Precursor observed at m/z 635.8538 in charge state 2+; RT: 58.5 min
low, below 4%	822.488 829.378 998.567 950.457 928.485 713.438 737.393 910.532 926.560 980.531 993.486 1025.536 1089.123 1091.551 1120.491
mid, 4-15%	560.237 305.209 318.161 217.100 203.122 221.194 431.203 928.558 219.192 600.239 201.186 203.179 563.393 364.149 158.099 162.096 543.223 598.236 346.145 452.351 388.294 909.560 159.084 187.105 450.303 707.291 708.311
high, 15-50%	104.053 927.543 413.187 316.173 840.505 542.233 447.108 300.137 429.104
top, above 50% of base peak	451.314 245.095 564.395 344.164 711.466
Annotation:
y1 451.314
y2 564.395
y3 711.466
y4 840.505
y5 927.543
b2 245.095
b3 344.164
b4 431.203
b5 560.237
y4-H2O 822.488
y5-NH3 910.532
b4-H2O 413.187
b5-H2O 542.233
a2 217.100
a3 316.173
int VS 187.105
int SEF 364.149
Imm-M 104.053
intact tag 305.209
Rank 1: [Acetyl]-AMVSEFLK[iTRAQ8plex]
Estimated probability: 0.99
Calculated mass: 1269.6946 Da
Error: -1.2 ppm
Intensity explained: 76%
Bond coverage: 6 of 7
Organism: Homo sapiens
Neutral mass: 1269.693 Da
Order taken from the database: A1-M2

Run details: The sample was obtained from Homo sapiens. Digested with trypsin. For these measurements the instrument was TripleTOF 5600.